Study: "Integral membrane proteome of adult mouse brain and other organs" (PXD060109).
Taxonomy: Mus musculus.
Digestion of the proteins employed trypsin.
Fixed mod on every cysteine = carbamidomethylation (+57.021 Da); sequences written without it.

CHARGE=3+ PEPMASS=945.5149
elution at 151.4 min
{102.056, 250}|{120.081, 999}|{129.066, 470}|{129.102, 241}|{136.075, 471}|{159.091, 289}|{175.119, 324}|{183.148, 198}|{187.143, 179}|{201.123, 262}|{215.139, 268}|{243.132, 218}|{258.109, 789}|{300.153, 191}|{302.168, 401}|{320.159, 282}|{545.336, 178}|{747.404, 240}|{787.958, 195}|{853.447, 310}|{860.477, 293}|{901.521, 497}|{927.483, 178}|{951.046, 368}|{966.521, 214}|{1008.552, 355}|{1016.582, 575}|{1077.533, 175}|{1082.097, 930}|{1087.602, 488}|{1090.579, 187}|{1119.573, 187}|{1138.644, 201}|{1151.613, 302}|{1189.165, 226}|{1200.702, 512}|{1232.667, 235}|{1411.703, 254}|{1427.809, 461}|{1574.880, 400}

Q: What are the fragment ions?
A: y_4 545.336 | y_6 +SD 747.404 | y_7 +I 860.477 | y_9 +GV 1016.582 | y_10 +A 1087.602 | y_11 +L 1200.702 | y_14 +GGI 1427.809 | y_15 +F 1574.880 | y_15(2+) 787.958 | y_18(2+) +GGI 901.521 | y_19(2+) +V 951.046 | y_20(2+) +D 1008.552 | y_21(2+) +F 1082.097 | y_22(2+) +L 1138.644 | y_23(2+) +T 1189.165 | y_24(2+) +S 1232.667 | b_2 +AG 129.066 | b_3 +E 258.109 | y_1-H2O 129.102 | internal TL-CO 187.143 | internal LS 201.123 | internal TL 215.139 | internal EL 243.132 | imm E 102.056 | imm F 120.081

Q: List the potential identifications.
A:
1. AGELSTLFDVGGIFGGILAGVISDRLEK, 0.99

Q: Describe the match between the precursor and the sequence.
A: m/z (calc) = 945.5148; error = +0.1 ppm.

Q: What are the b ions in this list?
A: b2 and b3.

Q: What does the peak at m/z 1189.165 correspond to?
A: That's y_23(2+) at m/z 1189.165, in other words the last 23 residues (TLFDVGGIFGGILAGVISDRLEK), charge 2+.

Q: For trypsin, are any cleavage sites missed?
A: 1 missed, following R25.